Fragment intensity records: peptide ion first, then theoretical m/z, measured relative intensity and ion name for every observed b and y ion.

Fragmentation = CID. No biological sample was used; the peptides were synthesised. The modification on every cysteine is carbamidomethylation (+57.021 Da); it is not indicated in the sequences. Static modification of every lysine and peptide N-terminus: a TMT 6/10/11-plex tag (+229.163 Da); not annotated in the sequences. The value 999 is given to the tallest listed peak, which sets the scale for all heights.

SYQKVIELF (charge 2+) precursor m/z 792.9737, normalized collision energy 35
317.202 20 b1
480.266 10 b2
483.295 100 b4²⁺
532.829 250 b5²⁺
589.371 240 b6²⁺
608.324 20 b3
653.892 999 b7²⁺
710.434 380 b8²⁺
965.582 10 b4
977.623 20 y6
1064.651 20 b5
1105.682 10 y7
1177.734 20 b6
1268.745 20 y8

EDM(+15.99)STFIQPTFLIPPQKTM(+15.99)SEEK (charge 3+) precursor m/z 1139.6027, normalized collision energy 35
376.276 30 y1
474.240 60 b2
505.318 20 y2
621.275 10 b3
708.307 10 b4
721.393 10 y4
727.900 20 y8²⁺
809.355 40 b5
824.953 999 y10²⁺
868.428 10 y5
881.495 70 y11²⁺
938.037 40 y12²⁺
956.423 110 b6
969.476 30 y6
1011.571 20 y13²⁺
1062.095 20 y14²⁺
1069.507 200 b7
1110.621 80 y15²⁺
1174.650 30 y16²⁺
1197.566 569 b8
1224.666 20 b17²⁺
1231.193 20 y17²⁺
1304.727 20 y18²⁺
1326.734 10 y7
1395.666 20 b10
1398.766 20 y20²⁺
1454.792 10 y8
1456.745 10 b21²⁺
1472.284 60 y21²⁺
1521.266 40 b22²⁺
1529.798 20 y22²⁺
1542.735 30 b11
1551.845 40 y9
1648.898 799 y10
1655.819 70 b12
1761.982 30 y11
1768.903 380 b13

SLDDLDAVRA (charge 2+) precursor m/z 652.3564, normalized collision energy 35
317.202 70 b1
345.224 140 y3
416.262 849 y4
430.286 60 b2
531.289 20 y5
545.313 559 b3
607.833 340 b9²⁺
660.340 559 b4
759.400 390 y7
773.424 60 b5
874.427 60 y8
888.451 999 b6
959.488 170 b7
987.511 50 y9
1058.557 90 b8

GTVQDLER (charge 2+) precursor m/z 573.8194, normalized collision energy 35
175.119 150 y1
287.192 60 b1
304.162 20 y2
388.239 80 b2
417.246 909 y3
487.308 150 b3
532.273 30 y4
615.366 150 b4
660.331 30 y5
730.393 999 b5
759.400 40 y6
843.477 170 b6
860.447 40 y7
972.520 310 b7